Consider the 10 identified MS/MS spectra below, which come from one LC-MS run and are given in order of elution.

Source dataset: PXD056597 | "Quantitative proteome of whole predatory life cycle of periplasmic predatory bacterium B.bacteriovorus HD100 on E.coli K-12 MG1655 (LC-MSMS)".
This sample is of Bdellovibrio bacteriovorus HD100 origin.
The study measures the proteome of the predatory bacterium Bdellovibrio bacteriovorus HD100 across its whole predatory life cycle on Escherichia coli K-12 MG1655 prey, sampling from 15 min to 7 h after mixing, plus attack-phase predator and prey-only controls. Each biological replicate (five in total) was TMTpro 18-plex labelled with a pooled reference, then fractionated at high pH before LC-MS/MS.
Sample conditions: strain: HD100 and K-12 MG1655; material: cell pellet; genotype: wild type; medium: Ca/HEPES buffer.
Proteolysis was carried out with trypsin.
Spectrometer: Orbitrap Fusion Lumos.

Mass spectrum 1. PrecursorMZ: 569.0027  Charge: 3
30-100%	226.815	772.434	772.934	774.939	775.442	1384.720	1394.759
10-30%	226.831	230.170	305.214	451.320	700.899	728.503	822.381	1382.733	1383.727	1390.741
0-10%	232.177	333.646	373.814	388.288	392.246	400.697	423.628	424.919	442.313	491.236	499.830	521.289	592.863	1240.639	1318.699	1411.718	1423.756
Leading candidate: [TMTpro]-SEGEDK[TMTpro]K[TMTpro]
Estimated confidence: good
Other contenders: none close
Assignments:
b5	822.381
y1	451.320
tag ion	305.214
y2²⁺	442.313
b2	521.289
b1	392.246
y5²⁺	592.863
y3²⁺	499.830

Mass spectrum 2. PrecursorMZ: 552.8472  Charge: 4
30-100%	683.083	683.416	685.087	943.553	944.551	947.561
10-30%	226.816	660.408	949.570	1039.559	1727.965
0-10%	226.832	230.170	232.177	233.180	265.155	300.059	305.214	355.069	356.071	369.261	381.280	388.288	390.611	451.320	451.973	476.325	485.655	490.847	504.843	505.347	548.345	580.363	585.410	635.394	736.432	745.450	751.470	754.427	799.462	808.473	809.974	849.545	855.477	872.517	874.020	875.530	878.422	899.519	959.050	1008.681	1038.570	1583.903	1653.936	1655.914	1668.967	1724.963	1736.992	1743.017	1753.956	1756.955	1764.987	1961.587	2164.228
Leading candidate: [TMTpro]-K[TMTpro]K[TMTpro]PSTSSEK[TMTpro]
Estimated confidence: good
Other contenders: none close
Assignments:
y7	1039.559
y1	451.320
y4	754.427
b2³⁺	390.611
y8²⁺	736.432
tag ion	305.214
precursor-H2O⁴⁺	548.345
y2	580.363
b2²⁺	585.410
y5	855.477
b1²⁺	369.261
b5³⁺	485.655
b4³⁺	451.973

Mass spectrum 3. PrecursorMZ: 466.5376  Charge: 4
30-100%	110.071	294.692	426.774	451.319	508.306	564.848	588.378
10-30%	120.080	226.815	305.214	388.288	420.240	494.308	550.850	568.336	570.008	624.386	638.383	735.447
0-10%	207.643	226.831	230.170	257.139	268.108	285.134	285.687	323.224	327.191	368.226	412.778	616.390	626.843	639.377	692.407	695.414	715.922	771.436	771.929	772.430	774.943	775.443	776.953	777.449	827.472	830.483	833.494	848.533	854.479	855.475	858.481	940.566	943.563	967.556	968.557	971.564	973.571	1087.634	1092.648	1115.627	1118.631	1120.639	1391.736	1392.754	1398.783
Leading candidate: [TMTpro]-DK[TMTpro]YIFHK[TMTpro]
Estimated confidence: firm
Other contenders: none close
Assignments:
b3²⁺	508.306
y1	451.319
b2²⁺	426.774
b4²⁺	564.848
y2	588.378
y2²⁺	294.692
imm. H	110.071
imm. F	120.080
b5²⁺	638.383
tag ion	305.214
y3	735.447
b1	420.240
FH internal	285.134
y3²⁺	368.226
y4	848.533
FH-CO internal	257.139

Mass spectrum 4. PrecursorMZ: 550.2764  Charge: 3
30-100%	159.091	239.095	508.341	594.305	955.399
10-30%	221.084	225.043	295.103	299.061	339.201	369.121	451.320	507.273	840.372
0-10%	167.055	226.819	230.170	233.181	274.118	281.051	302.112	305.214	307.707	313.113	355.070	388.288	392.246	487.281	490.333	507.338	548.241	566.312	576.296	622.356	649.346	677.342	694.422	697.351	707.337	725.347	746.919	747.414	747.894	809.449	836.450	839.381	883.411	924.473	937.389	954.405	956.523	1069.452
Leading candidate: [TMTpro]-SDSMDDWGK[TMTpro]
Estimated confidence: firm
Other contenders: none close
Assignments:
y2	508.341
imm. W	159.091
b6	955.399
b3	594.305
y1	451.320
b2	507.273
y3-NH3²⁺	339.201
b5	840.372
b4	725.347
y3	694.422
b3-H2O	576.296
tag ion	305.214
DW-CO internal	274.118
b1	392.246
a3	566.312
y4	809.449
a4	697.351
b4-H2O	707.337
b6-H2O	937.389
DW internal	302.112
y5	924.473
y2-H2O	490.333

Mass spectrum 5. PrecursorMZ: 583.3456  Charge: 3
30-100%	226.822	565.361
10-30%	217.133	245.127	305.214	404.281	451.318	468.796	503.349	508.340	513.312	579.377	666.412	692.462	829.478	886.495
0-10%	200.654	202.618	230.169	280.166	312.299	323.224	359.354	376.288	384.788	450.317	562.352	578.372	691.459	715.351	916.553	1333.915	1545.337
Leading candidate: [TMTpro]-VVYYGPSLGGK[TMTpro]
Estimated confidence: firm
Other contenders: none close
Assignments:
y3	565.361
b3	666.412
y1	451.318
b2	503.349
b4	829.478
y2	508.340
tag ion	305.214
b5	886.495
b1	404.281
a1	376.288

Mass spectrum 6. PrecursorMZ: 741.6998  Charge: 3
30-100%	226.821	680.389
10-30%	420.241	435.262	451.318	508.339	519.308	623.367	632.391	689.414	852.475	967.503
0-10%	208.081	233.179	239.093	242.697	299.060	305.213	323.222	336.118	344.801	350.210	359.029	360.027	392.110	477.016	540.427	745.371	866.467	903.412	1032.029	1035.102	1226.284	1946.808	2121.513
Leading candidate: [TMTpro]-DVLGYDM[Oxidation]ENWGDGK[TMTpro]
Estimated confidence: firm
Other contenders: none close
Assignments:
y4	680.389
y2	508.339
b3	632.391
b4	689.414
b6	967.503
y1	451.318
b5	852.475
y3	623.367
b2	519.308
b1	420.241
tag ion	305.213
y5	866.467
GYD internal	336.118
DM[Oxidation]E internal	392.110

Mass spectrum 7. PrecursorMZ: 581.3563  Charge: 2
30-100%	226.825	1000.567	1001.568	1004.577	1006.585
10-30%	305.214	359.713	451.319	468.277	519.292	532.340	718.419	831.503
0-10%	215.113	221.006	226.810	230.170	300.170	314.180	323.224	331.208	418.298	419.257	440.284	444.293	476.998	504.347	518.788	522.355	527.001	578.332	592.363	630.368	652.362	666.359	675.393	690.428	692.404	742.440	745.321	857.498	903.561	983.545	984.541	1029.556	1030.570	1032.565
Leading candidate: [TMTpro]-NLWIVGR
Estimated confidence: good
Other contenders: none close
Assignments:
b3	718.419
b2	532.340
b4	831.503
tag ion	305.214
b1	419.257
y4	444.293
y2-NH3	215.113
y3	331.208
y5	630.368
y3-NH3	314.180
a3	690.428
a2	504.347

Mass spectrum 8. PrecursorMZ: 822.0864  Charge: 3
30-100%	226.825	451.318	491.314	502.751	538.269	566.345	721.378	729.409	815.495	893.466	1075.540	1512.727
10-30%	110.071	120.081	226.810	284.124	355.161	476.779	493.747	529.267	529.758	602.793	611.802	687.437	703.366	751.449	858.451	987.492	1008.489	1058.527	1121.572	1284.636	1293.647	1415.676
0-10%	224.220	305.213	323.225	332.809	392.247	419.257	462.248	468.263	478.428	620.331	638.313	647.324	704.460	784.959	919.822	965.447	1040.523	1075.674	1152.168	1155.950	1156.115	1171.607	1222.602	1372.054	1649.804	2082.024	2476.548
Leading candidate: [TMTpro]-NSNTPEGAFAIAEEYDK[TMTpro]
Estimated confidence: firm
Other contenders: none close
Assignments:
b4	721.378
y1	451.318
y2	566.345
y3	729.409
b8	1075.540
y6	1058.527
y5	987.492
b4-H2O	703.366
PEG internal	284.124
imm. F	120.081
y4	858.451
b10	1293.647
PEGA internal	355.161
b3	620.331
b9	1222.602
y6-H2O	1040.523
tag ion	305.213
b1	419.257
y7	1171.607

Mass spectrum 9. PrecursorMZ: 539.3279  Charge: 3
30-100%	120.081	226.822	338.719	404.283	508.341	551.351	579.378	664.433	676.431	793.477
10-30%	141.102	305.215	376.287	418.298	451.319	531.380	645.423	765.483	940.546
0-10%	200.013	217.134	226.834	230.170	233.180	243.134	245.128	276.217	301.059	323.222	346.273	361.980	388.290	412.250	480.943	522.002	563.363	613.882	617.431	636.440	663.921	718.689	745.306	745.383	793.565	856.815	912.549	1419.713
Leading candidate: [TMTpro]-VFLEFPAGK[TMTpro]
Estimated confidence: firm
Other contenders: none close
Assignments:
b4	793.477
y3	579.378
y2	508.341
imm. F	120.081
b2	551.351
y4²⁺	338.719
b3	664.433
b1	404.283
y4	676.431
y1	451.319
a1	376.287
b5	940.546
tag ion	305.215
a4	765.483
a5	912.549
y5²⁺	412.250
a3	636.440
LE internal	243.134
FP internal	245.128
FP-CO internal	217.134

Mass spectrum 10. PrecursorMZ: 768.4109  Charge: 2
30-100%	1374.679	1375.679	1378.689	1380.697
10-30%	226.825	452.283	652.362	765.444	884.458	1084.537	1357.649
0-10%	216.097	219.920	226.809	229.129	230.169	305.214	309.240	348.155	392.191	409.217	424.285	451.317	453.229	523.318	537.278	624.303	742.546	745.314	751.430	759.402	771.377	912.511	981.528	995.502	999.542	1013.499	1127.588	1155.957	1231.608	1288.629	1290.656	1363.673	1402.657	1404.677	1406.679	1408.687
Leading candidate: [TMTpro]-FAELFSQYAR
Estimated confidence: firm
Other contenders: none close
Assignments:
b3	652.362
b4	765.444
y9	1084.537
y7	884.458
b1	452.283
b5	912.511
y6	771.377
b2	523.318
a1	424.285
b6	999.542
y3-NH3	392.191
y8	1013.499
precursor-H2O²⁺	759.402
b7	1127.588
y5	624.303
b6-H2O	981.528
y2-NH3	229.129
y4	537.278
tag ion	305.214
y3	409.217
b8	1290.656